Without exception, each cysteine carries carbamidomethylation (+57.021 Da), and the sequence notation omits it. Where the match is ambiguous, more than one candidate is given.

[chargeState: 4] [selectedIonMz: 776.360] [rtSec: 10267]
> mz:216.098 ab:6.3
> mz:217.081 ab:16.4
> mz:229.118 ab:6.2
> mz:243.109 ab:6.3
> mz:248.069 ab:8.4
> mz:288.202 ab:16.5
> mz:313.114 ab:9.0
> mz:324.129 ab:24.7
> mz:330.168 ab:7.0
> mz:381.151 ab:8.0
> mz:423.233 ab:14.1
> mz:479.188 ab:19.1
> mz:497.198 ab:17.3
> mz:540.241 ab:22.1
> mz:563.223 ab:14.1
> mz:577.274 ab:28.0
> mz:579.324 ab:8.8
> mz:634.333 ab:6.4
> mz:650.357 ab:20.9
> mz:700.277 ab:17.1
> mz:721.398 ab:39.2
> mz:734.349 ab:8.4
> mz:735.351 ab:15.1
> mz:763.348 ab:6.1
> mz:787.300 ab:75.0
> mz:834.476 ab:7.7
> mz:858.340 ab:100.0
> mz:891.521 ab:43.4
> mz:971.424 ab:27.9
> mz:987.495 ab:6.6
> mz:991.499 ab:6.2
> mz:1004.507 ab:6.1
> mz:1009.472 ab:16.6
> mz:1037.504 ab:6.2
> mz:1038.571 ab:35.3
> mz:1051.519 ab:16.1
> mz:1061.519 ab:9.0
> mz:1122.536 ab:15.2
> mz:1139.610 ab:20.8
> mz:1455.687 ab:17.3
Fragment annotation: 540.241 y(4), 700.277 y(5) +C, 787.300 y(6) +S, 858.340 y(7) +A, 971.424 y(8) +L, 324.129 b(3) +GHE, 381.151 b(4) +G, 577.274 b(6) +PV, 763.348 b(7) +W, 1061.519 b(10) +QVA, 1455.687 b(13) +WAH, 1009.472 b(18)++, 1122.536 b(20)++ +IL, 735.351 a(7), 248.069 SC internal
Hits: {"GHEGPVWQVAWAHPMYGNILASCSYDR at M+1": 0.90}
Calculated monoisotopic mass: 3100.4072 Da
Matched intensity: 52%
Bonds covered: 12 of 26
Residues whose order the peaks leave open: G1-E3, P5-V6, Q8-A10, W11-H13, P14-N18, S24-R27

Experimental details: Sample: Homo sapiens. Protease for the digest: trypsin. Tandem mass spectra were obtained by HCD.